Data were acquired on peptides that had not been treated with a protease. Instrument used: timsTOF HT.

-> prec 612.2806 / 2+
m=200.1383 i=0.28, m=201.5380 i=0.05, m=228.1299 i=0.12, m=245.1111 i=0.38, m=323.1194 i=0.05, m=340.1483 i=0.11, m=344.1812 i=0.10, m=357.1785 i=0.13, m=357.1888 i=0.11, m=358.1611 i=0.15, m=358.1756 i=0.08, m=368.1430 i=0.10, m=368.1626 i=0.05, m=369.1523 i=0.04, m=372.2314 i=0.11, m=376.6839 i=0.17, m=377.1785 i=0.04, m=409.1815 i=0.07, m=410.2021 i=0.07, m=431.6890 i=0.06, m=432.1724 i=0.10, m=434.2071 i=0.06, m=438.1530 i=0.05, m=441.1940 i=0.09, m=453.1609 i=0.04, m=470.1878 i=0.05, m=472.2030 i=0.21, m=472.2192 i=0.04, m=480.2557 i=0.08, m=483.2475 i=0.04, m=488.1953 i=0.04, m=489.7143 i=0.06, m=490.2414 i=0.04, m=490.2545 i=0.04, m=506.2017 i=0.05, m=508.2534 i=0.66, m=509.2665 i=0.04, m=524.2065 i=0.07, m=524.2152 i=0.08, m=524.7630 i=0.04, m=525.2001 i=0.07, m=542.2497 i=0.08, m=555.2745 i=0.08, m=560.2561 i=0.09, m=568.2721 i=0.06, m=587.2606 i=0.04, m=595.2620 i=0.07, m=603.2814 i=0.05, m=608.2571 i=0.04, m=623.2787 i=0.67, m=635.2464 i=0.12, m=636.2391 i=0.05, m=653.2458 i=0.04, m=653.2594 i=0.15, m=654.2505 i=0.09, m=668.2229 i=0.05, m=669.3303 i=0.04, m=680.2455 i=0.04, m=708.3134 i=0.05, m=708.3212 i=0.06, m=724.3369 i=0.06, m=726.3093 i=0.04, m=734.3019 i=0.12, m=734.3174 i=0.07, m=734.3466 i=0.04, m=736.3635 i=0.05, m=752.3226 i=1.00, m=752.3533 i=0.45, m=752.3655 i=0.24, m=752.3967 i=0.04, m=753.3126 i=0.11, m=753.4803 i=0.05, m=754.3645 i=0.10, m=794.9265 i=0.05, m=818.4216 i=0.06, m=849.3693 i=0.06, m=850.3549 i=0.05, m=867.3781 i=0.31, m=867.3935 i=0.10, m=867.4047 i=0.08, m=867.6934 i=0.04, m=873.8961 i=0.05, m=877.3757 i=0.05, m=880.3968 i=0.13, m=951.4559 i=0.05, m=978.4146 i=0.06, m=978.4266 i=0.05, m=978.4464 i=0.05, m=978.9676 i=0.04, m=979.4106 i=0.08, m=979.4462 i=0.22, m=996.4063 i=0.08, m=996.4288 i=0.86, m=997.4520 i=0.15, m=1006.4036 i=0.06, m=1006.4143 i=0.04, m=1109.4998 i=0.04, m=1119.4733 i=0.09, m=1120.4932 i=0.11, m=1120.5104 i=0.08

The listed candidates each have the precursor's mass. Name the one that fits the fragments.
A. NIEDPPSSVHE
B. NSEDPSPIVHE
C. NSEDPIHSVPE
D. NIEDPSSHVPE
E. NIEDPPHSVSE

Best fit: D
Series b and y, matched ions: 8 for A, 1 for B, 6 for C, 13 for D and 8 for E.

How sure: 99%
Peak labels: 200.1383 (a2), 228.1299 (b2), 245.1111 (y2), 340.1483 (b3-NH3), 344.1812 (y3), 357.1785 (b3), 358.1611 (int IED), 376.6839 (y7^2), 409.1815 (int PSSH), 431.6890 (b8-H2O^2), 432.1724 (b8-NH3^2), 472.2030 (b4), 489.7143 (y9-H2O^2), 508.2534 (int PSSHV), 568.2721 (y5), 603.2814 (precursor-H2O^2), 734.3466 (y7-H2O), 752.3533 (y7), 849.3693 (y8-H2O), 867.3781 (y8), 880.3968 (b8), 951.4559 (a9), 978.4146 (y9-H2O), 979.4462 (b9), 996.4288 (y9), 1109.4998 (y10)